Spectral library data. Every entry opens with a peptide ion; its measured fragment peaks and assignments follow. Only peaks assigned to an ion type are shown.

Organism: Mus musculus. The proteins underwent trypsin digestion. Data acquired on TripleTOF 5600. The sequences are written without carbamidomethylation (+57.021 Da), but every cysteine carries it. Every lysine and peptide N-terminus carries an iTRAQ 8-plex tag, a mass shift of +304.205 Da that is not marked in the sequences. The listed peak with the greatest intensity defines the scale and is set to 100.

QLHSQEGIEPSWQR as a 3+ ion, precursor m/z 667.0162
110.071/52 = Imm-H
286.156/15 = y2-NH3
385.731/15 = b4++
402.165/14 = internal SQEG
433.267/100 = b1
499.237/13 = internal PSWQ
518.360/24 = a2
546.360/73 = b2
656.317/19 = y5-NH3
673.347/71 = y5
802.397/22 = y6
972.492/22 = y8
1027.551/16 = b6
1066.549/14 = b7-H2O
1084.575/26 = b7
1101.544/24 = y9
1229.601/16 = y10
ID confidence: very high, 99%

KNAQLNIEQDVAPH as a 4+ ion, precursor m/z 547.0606
110.069/99 = Imm-H
156.074/58 = y1
235.119/70 = y2-H2O
253.128/100 = y2
305.208/96 = intact tag
369.262/31 = b1++
851.565/38 = b2
922.586/33 = b3
1050.647/54 = b4
1277.764/60 = b6
ID confidence: very high, 99%

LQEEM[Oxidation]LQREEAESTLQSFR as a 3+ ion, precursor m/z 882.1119
175.121/61 = y1
390.298/23 = a1
392.193/24 = y3-NH3
409.221/26 = y3
418.292/100 = b1
537.273/23 = y4
546.355/36 = b2
675.402/44 = b3
804.451/23 = b4
838.434/68 = y7
967.475/36 = y8
1038.522/57 = y9
1296.623/36 = y11
ID confidence: very high, 99%

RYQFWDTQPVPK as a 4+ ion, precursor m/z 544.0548
136.077/12 = Imm-Y
159.091/38 = Imm-W
451.315/52 = y1
461.309/12 = b1
548.370/100 = y2
642.323/32 = b7-H2O++
735.410/16 = b3-NH3
752.440/16 = b3
899.497/17 = b4
1085.593/21 = b5
1200.607/77 = b6
1301.651/29 = b7
1429.731/33 = b8
ID confidence: very high, 99%

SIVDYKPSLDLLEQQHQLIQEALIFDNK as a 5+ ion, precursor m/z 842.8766
110.070/32 = Imm-H
258.107/24 = internal EQ
266.123/19 = internal QH
392.241/41 = b1
413.201/25 = internal PSLD
451.313/32 = y1
505.323/30 = b2
565.359/93 = y2
680.389/94 = y3
719.423/68 = b4
810.437/30 = y4-NH3
827.453/100 = y4
863.996/35 = b10++
868.502/18 = y12++
920.549/18 = b11++
940.536/28 = y5
943.876/24 = b19+++
1029.587/20 = b21+++
1314.782/66 = b6
1953.151/24 = b12
2603.411/76 = b17
2716.519/63 = b18
ID confidence: very high, 99%